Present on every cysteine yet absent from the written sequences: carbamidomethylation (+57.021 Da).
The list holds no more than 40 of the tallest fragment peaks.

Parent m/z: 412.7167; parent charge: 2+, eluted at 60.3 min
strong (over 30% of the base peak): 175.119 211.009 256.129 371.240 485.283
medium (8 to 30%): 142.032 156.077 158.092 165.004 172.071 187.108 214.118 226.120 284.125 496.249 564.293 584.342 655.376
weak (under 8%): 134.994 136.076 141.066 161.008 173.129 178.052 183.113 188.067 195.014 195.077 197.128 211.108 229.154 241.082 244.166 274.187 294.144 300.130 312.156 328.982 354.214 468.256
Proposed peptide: [-17.0265]-QEVNPVR [almost certain]
Modified residues: cyclisation to pyroglutamate on the N-terminus
Formula: C35H57N11O12
Theoretical neutral mass: 823.4188 Da
Mass error: +0.0 ppm
Matched intensity: 34%
Bonds covered: 5 of 6
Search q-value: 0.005
Assignments: 175.119 = y1 | 274.187 = y2 | 371.240 = y3 | 485.283 = y4 | 241.082 = b2 | 158.092 = y1-NH3 | 354.214 = y3-NH3 | 468.256 = y4-NH3 | 312.156 = a3

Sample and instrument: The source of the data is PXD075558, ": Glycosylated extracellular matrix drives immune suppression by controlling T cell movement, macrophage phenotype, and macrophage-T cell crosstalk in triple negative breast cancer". In terms of species, the sample is from Homo sapiens. Peptides were produced with trypsin as the protease. The mass spectrometer was Q Exactive.